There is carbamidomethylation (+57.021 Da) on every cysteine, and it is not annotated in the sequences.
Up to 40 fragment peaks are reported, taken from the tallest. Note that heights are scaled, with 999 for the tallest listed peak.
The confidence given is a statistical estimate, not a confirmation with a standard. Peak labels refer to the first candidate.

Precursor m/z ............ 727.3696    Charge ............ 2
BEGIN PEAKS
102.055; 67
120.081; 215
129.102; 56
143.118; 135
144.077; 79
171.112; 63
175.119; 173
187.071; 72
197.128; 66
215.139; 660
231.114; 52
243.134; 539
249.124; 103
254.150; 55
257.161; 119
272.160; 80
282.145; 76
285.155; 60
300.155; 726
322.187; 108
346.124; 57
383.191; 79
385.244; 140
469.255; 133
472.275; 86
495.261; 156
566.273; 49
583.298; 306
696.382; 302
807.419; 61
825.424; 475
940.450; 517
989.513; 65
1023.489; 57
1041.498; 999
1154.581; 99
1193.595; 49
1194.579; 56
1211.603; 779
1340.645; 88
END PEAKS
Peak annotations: 175.119 (y1+); 322.187 (y2+); 469.255 (y3+); 583.298 (y4+); 696.382 (y5+); 825.424 (y6+); 940.450 (y7+); 1041.498 (y8+); 1154.581 (y9+); 1211.603 (y10+); 1340.645 (y11+); 243.134 (b2+); 300.155 (b3+); 566.273 (y4-NH3+); 807.419 (y6-H2O+); 1023.489 (y8-H2O+); 1193.595 (y10-H2O+); 1194.579 (y10-NH3+); 282.145 (b3-H2O+); 215.139 (a2+); 272.160 (a3+); 143.118 (internal-GL-CO); 171.112 (internal-GL); 187.071 (internal-EG); 346.124 (internal-TDE); 102.055 (E immonium); 120.081 (F immonium)
Suggested sequence: LEGLTDEINFFR, probability 0.99
Formula: C66H100N16O21; Calculated monoisotopic mass: 1452.7249 Da; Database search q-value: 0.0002; Organism: Equus caballus

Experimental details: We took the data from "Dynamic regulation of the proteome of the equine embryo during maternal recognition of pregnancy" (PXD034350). The biological material was derived from Equus caballus. Conditions of this sample: material: embryo (conceptus). The peptides come from proteins digested with trypsin. MS2 spectra: HCD, acquired on Q Exactive HF.